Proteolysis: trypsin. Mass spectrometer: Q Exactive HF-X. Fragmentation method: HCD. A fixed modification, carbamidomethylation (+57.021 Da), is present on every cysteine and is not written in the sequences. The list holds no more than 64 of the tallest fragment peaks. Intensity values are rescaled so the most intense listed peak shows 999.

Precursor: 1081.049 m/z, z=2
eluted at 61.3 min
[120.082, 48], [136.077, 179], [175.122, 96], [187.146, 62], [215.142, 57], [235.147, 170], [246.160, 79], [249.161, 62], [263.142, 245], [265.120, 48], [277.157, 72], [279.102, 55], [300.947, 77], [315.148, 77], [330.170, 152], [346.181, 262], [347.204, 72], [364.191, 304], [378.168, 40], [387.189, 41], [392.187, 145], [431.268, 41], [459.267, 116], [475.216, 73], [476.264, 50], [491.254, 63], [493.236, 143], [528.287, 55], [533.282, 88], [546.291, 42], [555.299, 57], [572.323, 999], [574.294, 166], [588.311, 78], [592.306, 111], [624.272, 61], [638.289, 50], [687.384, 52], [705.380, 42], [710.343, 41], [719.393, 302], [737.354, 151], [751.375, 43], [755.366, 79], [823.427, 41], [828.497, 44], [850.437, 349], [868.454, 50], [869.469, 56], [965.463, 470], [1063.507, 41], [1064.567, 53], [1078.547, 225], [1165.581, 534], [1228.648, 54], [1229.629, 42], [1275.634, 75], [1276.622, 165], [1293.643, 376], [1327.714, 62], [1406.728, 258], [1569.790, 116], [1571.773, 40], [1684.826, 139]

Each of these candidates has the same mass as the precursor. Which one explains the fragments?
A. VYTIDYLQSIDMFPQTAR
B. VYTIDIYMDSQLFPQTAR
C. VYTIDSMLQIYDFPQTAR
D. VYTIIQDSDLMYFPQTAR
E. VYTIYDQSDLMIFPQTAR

Answer: A

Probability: 0.99
Marked peaks:
Imm-F	120.082
Imm-Y	136.077
y1	175.122
TI-CO internal	187.146
TI internal	215.142
a2	235.147
y2	246.160
YL-CO internal	249.161
b2	263.142
YT internal	265.120
YL internal	277.157
DY internal	279.102
TID internal	330.170
b3-H2O	346.181
y3	347.204
b3	364.191
IDY internal	392.187
b4-H2O	459.267
YTID internal	493.236
y5-NH3	555.299
y5	572.323
b5-H2O	574.294
b5	592.306
y6	719.393
b6-H2O	737.354
b6	755.366
y7	850.437
b7	868.454
y8	965.463
y9	1078.547
y10	1165.581
y11-H2O	1275.634
y11-NH3	1276.622
y11	1293.643
y12	1406.728
y13	1569.790
b13-H2O	1571.773
y14	1684.826